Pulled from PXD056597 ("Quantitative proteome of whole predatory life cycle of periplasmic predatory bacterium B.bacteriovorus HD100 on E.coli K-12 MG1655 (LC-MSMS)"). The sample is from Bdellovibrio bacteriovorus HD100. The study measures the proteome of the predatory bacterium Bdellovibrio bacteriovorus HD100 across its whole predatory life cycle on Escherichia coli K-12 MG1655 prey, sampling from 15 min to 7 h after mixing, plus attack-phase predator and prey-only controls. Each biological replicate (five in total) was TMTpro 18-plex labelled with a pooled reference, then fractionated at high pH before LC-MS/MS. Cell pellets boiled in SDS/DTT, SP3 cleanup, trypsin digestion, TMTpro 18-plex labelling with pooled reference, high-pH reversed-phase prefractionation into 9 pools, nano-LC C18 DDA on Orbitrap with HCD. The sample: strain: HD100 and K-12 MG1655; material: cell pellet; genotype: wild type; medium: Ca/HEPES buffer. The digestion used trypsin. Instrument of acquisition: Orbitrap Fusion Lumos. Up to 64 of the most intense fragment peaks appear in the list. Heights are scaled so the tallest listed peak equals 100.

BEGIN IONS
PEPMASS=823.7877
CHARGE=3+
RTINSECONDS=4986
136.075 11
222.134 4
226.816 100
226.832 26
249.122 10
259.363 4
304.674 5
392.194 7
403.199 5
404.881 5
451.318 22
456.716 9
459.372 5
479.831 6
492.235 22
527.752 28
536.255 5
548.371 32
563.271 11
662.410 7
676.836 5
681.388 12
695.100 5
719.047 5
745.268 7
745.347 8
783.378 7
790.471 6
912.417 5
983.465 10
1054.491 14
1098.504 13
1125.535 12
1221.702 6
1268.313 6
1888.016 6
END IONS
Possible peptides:
1. [TMTpro]-EDYAEAAAQVLTLQNPK[TMTpro] (confidence 99%)
Modifications: a TMTpro tag on the N-terminus and a TMTpro tag on K17
Calculated monoisotopic mass: 2468.3408 Da
Explained intensity: 28%
Backbone bonds with an ion: 9 of 16
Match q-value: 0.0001
Source protein: Putative oxidoreductase (ytfG, Q6MJ77)
Protein positions: 173-189
Measured neutral mass: 2468.341 Da
Ion assignments: 451.318 y1, 548.371 y2, 662.410 y3, 790.471 y4, 783.378 b4, 912.417 b5, 983.465 b6, 1054.491 b7, 1125.535 b8, 136.075 Y immonium